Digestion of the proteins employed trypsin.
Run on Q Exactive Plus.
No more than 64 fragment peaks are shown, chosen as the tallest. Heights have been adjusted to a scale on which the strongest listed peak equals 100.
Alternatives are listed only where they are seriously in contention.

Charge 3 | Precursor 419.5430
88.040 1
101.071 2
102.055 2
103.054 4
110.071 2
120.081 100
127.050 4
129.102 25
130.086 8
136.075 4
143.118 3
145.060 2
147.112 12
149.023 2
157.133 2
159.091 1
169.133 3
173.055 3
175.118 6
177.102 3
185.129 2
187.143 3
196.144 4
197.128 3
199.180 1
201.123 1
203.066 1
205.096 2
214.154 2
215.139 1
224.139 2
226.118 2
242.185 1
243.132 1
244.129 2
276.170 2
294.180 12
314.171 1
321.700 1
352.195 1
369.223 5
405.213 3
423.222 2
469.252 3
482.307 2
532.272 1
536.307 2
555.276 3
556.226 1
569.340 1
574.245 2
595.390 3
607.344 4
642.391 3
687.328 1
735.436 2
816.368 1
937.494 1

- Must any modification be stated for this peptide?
  None to report.

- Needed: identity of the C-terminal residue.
  That is lysine (K).

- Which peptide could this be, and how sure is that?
  FGDSDKALEFK (secure)

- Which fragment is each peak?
  88.040	D immonium
102.055	E immonium
120.081	F immonium
129.102	y1-18
130.086	y1-17
145.060	int GD-28
147.112	y1
157.133	int AL-28
173.055	int GD
177.102	a2
185.129	int AL
203.066	int DS
205.096	b2
215.139	int LE-28
243.132	int LE
244.129	int DK
276.170	y2-18
294.180	y2
314.171	int ALE
405.213	y3-18
423.222	y3
469.252	y8^2
536.307	y4
555.276	y10^2
607.344	y5
735.436	y6
937.494	y8

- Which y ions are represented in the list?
  y1, y2, y3, y4, y5, y6, y8 and y10.